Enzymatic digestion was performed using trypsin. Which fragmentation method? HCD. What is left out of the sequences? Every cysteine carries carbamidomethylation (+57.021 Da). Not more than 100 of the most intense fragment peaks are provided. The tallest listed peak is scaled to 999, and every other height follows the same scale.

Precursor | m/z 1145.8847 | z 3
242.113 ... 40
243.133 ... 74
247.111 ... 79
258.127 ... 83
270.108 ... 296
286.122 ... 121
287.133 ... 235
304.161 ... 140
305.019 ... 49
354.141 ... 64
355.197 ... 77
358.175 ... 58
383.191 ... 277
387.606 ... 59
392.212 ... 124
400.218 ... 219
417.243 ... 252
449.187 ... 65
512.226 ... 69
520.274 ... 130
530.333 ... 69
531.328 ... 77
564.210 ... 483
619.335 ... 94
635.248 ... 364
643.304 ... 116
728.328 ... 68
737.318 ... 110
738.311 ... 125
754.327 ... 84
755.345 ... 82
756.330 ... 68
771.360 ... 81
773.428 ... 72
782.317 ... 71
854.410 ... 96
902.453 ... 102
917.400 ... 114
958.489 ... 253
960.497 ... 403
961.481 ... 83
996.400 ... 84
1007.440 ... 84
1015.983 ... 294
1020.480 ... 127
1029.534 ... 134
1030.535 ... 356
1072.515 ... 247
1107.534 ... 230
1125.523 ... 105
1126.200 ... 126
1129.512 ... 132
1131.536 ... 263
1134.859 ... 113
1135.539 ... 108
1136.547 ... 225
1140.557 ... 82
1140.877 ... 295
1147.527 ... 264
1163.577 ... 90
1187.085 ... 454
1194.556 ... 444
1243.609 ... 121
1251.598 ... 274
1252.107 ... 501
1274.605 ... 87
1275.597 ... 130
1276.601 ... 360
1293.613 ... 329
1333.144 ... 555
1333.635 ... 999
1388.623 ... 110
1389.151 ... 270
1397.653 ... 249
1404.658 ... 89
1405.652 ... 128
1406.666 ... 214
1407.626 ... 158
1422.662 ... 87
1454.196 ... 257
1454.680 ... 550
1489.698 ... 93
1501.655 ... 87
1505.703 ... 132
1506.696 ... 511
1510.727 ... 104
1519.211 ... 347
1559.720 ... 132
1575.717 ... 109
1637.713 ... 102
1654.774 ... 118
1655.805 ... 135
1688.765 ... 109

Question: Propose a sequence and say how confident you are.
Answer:
1) (carb)-KDIENQYETQITQIEHEVSSSGQEVQSSAK [90%]

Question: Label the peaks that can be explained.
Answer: 1333.635 -> y24++ 13C; 1333.144 -> y24++; 1506.696 -> b12; 1252.107 -> y23++ 13C; 1187.085 -> y22++; 1194.556 -> y12; 1276.601 -> y13-NH3; 1293.613 -> y13; 270.108 -> b2-NH3; 1015.983 -> y19++; 383.191 -> b3-NH3; 1251.598 -> y23++; 1454.196 -> y26++; 1072.515 -> y20++; 287.133 -> b2; 1107.534 -> y11; 1136.547 -> y21++; 400.218 -> b3; 1406.666 -> b11 13C; 1559.720 -> y15; 520.274 -> y5; 1275.597 -> y13-H2O; 1405.652 -> b11; 1020.480 -> y10; 392.212 -> y4; 643.304 -> b5; 917.400 -> b7-NH3; 1388.623 -> b11-NH3; 1688.765 -> y16; 619.335 -> y6; 1489.698 -> b12-NH3; 1404.658 -> y14-H2O; 1422.662 -> y14; 754.327 -> b6-NH3; 771.360 -> b6; 243.133 -> internal IE; 512.226 -> b4-NH3